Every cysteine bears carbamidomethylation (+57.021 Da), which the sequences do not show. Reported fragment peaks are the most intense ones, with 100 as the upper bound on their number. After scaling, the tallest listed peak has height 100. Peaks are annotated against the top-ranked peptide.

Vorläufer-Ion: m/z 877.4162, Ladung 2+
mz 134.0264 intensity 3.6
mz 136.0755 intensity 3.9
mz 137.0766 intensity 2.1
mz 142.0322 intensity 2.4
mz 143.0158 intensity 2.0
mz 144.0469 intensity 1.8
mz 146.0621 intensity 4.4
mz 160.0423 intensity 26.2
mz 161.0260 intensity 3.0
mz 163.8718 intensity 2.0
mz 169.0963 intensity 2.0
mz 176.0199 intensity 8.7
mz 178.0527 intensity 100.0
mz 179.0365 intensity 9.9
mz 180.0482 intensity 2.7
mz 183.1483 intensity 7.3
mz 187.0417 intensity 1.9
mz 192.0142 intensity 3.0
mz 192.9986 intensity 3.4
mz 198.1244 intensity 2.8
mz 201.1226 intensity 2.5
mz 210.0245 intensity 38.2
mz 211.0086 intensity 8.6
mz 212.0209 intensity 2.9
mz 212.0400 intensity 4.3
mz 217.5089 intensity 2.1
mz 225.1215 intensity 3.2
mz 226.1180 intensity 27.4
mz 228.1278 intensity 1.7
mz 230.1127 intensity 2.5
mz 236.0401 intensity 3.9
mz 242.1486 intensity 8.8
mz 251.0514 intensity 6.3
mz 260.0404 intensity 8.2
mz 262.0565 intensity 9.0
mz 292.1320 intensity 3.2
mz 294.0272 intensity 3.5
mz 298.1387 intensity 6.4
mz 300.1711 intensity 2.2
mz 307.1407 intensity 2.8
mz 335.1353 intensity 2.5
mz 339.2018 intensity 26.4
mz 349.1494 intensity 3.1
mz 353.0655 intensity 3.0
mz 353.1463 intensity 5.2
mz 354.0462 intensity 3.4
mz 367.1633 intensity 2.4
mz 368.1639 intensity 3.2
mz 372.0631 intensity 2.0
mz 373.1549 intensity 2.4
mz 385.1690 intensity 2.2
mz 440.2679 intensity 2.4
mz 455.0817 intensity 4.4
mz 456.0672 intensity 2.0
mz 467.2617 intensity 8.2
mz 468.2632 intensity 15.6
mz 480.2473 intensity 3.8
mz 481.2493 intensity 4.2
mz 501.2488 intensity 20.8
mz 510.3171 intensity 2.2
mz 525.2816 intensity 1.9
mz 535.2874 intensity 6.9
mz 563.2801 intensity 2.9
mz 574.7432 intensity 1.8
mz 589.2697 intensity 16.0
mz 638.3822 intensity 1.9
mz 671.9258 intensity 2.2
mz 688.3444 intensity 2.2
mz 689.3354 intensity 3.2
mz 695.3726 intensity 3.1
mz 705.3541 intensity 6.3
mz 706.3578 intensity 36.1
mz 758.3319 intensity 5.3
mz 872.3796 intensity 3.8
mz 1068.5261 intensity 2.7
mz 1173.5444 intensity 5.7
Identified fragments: 307.1407 [y2], 501.2488 [y4], 758.3319 [y6], 872.3796 [y7], 1173.5444 [y10], 353.1463 [b4-18], 563.2801 [b6-18]
Potential peptides:
1. EPSGPISTINPCPPCK	0.90
Calculated monoisotopic mass: 1752.8175 Da
Matched intensity: 8%
Bonds covered: 5 of 15

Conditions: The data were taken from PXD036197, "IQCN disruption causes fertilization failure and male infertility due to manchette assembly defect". Sample species: Mus musculus. Conditions of this sample: strain: C57BL/6J; material: testis; time: 8 weeks of age; extract: calmodulin immunoprecipitation eluate. Cleaved with trypsin. Instrument = Q Exactive HF. Processing: isotope clusters collapsed and converted to charge 1; other peaks left as measured.